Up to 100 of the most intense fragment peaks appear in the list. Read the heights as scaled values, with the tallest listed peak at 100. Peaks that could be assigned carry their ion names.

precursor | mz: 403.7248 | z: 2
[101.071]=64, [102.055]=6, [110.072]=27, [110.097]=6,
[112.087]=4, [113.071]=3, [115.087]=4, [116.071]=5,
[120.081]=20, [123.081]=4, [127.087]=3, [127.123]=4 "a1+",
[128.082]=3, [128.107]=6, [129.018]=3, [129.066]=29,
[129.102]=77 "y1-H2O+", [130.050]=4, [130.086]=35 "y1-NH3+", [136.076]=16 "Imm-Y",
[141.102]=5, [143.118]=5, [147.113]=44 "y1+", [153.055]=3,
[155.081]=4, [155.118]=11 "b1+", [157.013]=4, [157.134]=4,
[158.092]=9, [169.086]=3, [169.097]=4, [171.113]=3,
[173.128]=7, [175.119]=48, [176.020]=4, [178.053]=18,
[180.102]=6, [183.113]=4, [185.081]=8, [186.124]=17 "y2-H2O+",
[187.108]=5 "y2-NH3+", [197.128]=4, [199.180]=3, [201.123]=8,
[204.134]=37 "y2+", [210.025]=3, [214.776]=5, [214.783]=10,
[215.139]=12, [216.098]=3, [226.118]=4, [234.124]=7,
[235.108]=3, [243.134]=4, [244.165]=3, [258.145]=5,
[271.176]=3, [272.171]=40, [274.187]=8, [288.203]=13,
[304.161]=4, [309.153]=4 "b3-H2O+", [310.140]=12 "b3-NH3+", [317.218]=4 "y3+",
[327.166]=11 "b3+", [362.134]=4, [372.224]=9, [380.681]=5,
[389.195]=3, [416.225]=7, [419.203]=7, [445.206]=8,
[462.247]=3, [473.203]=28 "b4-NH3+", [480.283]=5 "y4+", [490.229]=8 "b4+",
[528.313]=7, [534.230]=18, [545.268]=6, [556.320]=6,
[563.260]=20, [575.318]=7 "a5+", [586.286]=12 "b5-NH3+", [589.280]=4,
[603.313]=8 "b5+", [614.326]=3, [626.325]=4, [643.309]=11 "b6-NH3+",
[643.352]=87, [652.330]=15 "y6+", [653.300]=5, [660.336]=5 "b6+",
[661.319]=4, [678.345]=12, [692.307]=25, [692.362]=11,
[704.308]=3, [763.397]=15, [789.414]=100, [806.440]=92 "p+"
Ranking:
1) (+26.02)-KGDYLGK [85%]
PTMs: an acetaldehyde adduct on the N-terminus
Precursor mass error: +2.0 ppm
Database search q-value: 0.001
Protein's organism: Homo sapiens
Stretches of unproven order: G2-D3

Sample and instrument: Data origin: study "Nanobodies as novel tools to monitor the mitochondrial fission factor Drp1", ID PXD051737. Sample species: Homo sapiens. Sample details: strain: U2OS; material: cell lysate pull-down (bound fraction); extract: nanotrap immunoprecipitation. Proteolysis: trypsin. These spectra were measured on Q Exactive HF. Where isotope peaks gave a fragment's charge, it was converted to its singly charged m/z.